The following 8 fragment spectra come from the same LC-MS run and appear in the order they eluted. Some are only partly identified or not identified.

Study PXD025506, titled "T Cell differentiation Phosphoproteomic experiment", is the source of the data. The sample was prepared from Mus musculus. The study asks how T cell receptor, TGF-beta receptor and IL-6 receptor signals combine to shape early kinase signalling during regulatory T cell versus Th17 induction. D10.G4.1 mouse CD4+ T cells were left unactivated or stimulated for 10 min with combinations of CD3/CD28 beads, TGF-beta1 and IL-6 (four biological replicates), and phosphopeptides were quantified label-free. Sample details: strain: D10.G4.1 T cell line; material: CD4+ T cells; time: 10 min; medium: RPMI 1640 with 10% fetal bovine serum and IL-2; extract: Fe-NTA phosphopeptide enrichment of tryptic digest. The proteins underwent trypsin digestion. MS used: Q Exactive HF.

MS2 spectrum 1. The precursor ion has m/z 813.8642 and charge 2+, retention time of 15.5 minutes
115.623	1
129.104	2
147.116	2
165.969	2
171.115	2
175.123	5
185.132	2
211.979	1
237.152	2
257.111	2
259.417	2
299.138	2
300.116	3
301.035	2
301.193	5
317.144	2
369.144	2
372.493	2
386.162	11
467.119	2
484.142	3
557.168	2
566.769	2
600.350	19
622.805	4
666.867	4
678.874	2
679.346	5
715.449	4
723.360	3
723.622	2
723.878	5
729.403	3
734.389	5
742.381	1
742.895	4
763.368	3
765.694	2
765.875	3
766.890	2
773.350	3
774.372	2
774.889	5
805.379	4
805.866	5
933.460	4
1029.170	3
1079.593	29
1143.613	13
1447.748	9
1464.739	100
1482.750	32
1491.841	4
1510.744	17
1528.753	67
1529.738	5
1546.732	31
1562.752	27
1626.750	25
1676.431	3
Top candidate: C[Carbamidomethyl]RS[Phospho]PGM[Oxidation]LEPLGSAR
Chance of being right: 90%
Chemical formula: C62H108N21O24PS2
Precursor mass error: +5.1 ppm
Bond coverage: 4 of 13
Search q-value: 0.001
Protein: Serine/arginine repetitive matrix protein 2 (Srrm2, Q8BTI8)
Peak labels: 600.350 y6 | 386.162 b3-H3PO4 | 484.142 b3 | 300.116 b2-NH3 | 729.403 y7 | 467.119 b3-NH3 | 317.144 b2

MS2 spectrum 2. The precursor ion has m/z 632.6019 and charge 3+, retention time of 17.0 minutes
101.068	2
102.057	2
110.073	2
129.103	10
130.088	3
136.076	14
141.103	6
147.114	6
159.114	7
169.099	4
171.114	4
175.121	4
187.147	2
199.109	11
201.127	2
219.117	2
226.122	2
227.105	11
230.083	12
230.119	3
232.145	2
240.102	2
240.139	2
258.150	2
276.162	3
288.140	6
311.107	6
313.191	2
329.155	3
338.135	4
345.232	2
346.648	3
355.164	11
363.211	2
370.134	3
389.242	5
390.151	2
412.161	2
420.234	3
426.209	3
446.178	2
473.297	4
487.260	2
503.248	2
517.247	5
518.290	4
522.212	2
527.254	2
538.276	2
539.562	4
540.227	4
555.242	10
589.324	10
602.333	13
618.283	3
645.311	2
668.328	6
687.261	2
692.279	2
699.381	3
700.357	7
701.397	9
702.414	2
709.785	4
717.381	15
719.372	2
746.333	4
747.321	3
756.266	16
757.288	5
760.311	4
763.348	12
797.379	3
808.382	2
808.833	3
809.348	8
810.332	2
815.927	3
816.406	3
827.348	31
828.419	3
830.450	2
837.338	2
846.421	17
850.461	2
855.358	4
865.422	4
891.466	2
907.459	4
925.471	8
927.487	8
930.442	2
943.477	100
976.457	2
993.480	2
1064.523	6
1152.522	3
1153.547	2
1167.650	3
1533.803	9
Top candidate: YM[Oxidation]TQM[Oxidation]S[Phospho]VPEQAELEK
Chance of being right: 98%
Chemical formula: C76H123N18O32PS2
Precursor mass error: +5.7 ppm
Bond coverage: 12 of 14
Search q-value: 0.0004
Protein: Pericentriolar material 1 protein (Pcm1, Q9R0L6)
Peak labels: 943.477 y8 | 846.421 y7 | 756.266 b6-H3PO4 | 717.381 y6 | 136.076 imm(Y) | 355.164 internal PEQ | 129.103 y1-H2O | 555.242 internal PEQAE | 589.324 y5 | 925.471 y8-H2O | 700.357 y6-NH3 | 147.114 y1 | 668.328 internal PEQAEL | 311.107 b2 | 389.242 y3 | 518.290 y4 | 855.358 b7-H3PO4 | 540.227 b4 | 828.419 y7-H2O | 130.088 y1-NH3 | 699.381 y6-H2O | 276.162 y2 | 687.261 b5 | 412.161 b3 | 102.057 imm(E) | 258.150 y2-H2O | 522.212 b4-H2O

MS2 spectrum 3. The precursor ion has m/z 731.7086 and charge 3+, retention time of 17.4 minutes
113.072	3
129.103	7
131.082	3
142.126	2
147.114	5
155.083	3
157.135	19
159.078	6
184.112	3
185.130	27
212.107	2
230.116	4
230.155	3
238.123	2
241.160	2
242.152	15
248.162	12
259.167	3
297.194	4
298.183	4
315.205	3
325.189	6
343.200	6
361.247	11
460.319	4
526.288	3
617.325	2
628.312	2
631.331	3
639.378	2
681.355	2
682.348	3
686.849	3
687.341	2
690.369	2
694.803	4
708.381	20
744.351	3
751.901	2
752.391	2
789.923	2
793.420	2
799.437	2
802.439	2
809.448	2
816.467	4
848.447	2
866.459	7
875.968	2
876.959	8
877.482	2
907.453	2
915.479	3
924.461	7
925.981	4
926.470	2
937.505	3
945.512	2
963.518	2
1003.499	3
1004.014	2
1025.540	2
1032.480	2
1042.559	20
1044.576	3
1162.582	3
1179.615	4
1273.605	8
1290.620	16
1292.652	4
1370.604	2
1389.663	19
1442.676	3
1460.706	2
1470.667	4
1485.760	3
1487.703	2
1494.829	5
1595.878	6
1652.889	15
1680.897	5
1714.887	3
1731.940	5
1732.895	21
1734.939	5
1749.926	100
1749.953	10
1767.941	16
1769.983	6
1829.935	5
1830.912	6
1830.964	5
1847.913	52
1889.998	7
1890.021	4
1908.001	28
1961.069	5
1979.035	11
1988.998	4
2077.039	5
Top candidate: none found

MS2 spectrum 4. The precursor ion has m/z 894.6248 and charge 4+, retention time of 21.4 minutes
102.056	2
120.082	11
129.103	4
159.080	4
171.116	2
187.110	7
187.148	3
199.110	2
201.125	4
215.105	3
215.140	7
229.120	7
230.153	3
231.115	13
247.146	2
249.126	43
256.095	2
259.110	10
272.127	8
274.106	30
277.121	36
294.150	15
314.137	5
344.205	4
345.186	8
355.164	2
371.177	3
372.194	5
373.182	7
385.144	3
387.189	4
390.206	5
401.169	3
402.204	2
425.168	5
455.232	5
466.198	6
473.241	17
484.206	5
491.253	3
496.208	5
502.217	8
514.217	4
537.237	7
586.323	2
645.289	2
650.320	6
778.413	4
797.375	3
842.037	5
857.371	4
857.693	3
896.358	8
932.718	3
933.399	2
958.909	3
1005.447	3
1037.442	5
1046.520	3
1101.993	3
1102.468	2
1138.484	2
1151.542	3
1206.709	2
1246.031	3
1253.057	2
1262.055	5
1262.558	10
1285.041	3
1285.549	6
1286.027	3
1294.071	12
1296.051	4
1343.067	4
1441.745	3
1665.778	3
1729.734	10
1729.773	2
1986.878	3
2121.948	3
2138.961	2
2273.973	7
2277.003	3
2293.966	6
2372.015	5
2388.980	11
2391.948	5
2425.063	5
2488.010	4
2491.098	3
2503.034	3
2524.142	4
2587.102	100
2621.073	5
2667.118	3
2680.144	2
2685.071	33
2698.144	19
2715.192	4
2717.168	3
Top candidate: EFITGDVEPTDAESAWHS[Phospho]ENEEEDKLAGDM[Oxidation]K
Chance of being right: 65%
Other candidates: EFITGDVEPTDAES[Phospho]AWHSENEEEDKLAGDM[Oxidation]K, 25%
Protein: Nucleosome assembly protein 1-like 4 (Nap1l4, Q78ZA7)
Peak labels (first sequence): 2587.102 y23-H3PO4 | 249.126 a2 | 277.121 b2 | 2685.071 y23 | 274.106 internal TGD | 473.241 b4-H2O | 294.150 y2 | 1294.071 y23-H3PO4++ | 2388.980 y21-H3PO4 | 120.082 imm(F) | 1729.734 y15-H3PO4 | 259.110 b2-H2O | 1262.558 y11-H2O | 502.217 internal EEDK | 272.127 internal GDV | 2273.973 y20-H3PO4 | 537.237 y5 | 187.110 internal DV-CO | 229.120 internal VE | 215.140 internal IT | 466.198 y4 | 650.320 y6 | 2621.073 y23-CH4SO | 1037.442 b27+++ | 372.194 b3-H2O | 314.137 internal PTD | 390.206 b3 | 514.217 internal PTDAE | 129.103 y1-H2O | 387.189 internal ITGD | 201.125 internal VE-CO | 1343.067 y23++ | 778.413 y7 | 230.153 y2-CH4SO | 2667.118 y23-H2O | 1005.447 y9-NH3 | 401.169 internal GDVE | 215.105 internal DV | 1151.542 y10 | 491.253 b4 | 1286.027 y22-NH3++ | 1986.878 y17-H3PO4 | 1101.993 y19-H3PO4++ | 586.323 y6-CH4SO | 199.110 internal PT | 645.289 b6-H2O | 256.095 internal TGD-H2O | 102.056 a1 | 402.204 y4-CH4SO

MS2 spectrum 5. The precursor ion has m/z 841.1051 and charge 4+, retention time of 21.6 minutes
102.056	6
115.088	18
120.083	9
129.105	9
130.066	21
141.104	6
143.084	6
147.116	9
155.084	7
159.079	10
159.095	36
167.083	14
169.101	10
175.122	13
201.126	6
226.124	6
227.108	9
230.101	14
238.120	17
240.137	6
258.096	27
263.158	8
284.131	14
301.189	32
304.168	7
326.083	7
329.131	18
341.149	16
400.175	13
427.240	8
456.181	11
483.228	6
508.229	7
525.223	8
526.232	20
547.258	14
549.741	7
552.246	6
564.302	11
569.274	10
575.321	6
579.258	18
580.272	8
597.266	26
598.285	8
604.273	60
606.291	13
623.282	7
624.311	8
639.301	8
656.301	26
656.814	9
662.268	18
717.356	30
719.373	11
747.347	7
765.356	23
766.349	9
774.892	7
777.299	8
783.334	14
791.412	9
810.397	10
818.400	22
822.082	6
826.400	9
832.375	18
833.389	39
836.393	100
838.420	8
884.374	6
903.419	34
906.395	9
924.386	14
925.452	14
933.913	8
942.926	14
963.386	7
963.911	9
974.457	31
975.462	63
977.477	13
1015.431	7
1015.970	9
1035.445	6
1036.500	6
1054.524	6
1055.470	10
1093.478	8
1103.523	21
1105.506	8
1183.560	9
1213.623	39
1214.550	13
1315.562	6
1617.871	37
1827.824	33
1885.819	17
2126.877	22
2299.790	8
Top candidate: GGPEGGAAPAAPC[Carbamidomethyl]AAGSGPADTEMEEVFDHGS[Phospho]PGK
Chance of being right: 90%
Chemical formula: C136H206N39O55PS2
Precursor mass error: +6.3 ppm
Bond coverage: 12 of 34
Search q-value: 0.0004
Protein: SWI/SNF-related matrix-associated actin-dependent regulator of chromatin subfamily A member 5 (Smarca5, Q91ZW3)
Peak labels: 836.393 b11 | 1827.824 y17-H3PO4 | 301.189 y3 | 597.266 b8 | 765.356 b10 | 2126.877 y20 | 526.232 b7 | 579.258 b8-H2O | 329.131 internal APC[Carbamidomethyl] | 662.268 y6 | 341.149 b4 | 942.926 y18-H3PO4++ | 925.452 y9-H3PO4 | 564.302 y6-H3PO4 | 569.274 a8 | 826.400 y8-H3PO4 | 1183.560 y11-H3PO4 | 129.105 y1-H2O | 120.083 imm(F) | 147.116 y1 | 427.240 y5-H3PO4 | 1093.478 b13 | 777.299 y7 | 963.386 y17++ | 747.347 b10-H2O | 240.137 internal AAP | 102.056 imm(E)

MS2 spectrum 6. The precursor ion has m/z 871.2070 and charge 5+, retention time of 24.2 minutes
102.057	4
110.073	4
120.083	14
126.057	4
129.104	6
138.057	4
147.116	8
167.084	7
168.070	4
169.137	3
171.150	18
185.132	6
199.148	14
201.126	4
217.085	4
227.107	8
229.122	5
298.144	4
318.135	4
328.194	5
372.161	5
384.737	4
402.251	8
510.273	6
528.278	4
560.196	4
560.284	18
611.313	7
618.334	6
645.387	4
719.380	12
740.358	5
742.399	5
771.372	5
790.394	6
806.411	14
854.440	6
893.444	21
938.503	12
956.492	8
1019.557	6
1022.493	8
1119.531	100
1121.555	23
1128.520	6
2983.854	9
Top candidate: VVEPSETLTIVSETPTEVHPEPS[Phospho]PSTM[Oxidation]DFPESSTTDVQR
Chance of being right: 25%
Other candidates: VVEPSETLTIVSET[Phospho]PTEVHPEPSPSTM[Oxidation]DFPESSTTDVQR, 10%; VVEPSETLTIVS[Phospho]ETPTEVHPEPSPSTM[Oxidation]DFPESSTTDVQR, 5%; VVEPSETLTIVSETPTEVHPEPSPS[Phospho]TM[Oxidation]DFPESSTTDVQR, 5%
Peak labels (first sequence): 1119.531 y10 | 893.444 y8 | 560.284 y10++ | 171.150 a2 | 199.148 b2 | 120.083 imm(F) | 806.411 y7 | 938.503 b9-H2O | 719.380 y6 | 1022.493 y9 | 956.492 b9 | 402.251 y3 | 227.107 internal EP | 618.334 y5 | 328.194 b3 | 229.122 internal VE | 217.085 internal SE | 102.057 imm(E) | 318.135 internal SET | 110.073 imm(H) | 201.126 internal VE-CO

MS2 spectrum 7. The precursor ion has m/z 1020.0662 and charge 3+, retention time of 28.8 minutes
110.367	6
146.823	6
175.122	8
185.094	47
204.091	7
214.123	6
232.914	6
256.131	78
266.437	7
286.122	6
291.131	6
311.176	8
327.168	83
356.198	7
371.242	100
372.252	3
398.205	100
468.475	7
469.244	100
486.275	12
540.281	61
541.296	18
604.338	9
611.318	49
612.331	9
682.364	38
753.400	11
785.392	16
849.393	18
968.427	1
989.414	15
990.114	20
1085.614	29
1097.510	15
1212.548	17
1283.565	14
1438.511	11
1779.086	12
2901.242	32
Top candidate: AAAAAAAAAAAAGDS[Phospho]DS[Phospho]WDADTFSM[Oxidation]EDPVR
Chance of being right: 60%
Peak labels: 371.242 y3 | 469.244 y4-NH3 | 849.393 y7 | 1212.548 y10 | 785.392 y7-CH4SO | 1097.510 y9 | 1283.565 y11 | 486.275 y4 | 175.122 y1 | 356.198 b5 | 214.123 b3

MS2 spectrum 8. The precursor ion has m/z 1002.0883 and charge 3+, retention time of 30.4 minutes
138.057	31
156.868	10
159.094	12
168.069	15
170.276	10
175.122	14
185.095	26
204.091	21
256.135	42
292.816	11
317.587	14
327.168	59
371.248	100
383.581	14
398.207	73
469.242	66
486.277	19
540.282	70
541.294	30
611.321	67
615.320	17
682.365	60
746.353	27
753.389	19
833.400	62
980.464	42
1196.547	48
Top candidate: [Acetyl]-AAAAAAAAAAAAGDSDS[Phospho]WDADTFSMEDPVR
Chance of being right: 50%
Other candidates: [Acetyl]-AAAAAAAAAAAAGDS[Phospho]DSWDADTFSMEDPVR, 35%
Protein: Eukaryotic translation initiation factor 3 subunit J-B (Eif3j2, Q66JS6)
Peak labels (first sequence): 371.248 y3 | 398.207 b5 | 540.282 b7 | 611.321 b8 | 469.242 b6 | 833.400 y7 | 682.365 b9 | 327.168 b4 | 1196.547 y10 | 256.135 b3 | 980.464 y8 | 746.353 y6 | 185.095 b2 | 753.389 b10 | 486.277 y4 | 615.320 y5 | 175.122 y1 | 159.094 imm(W)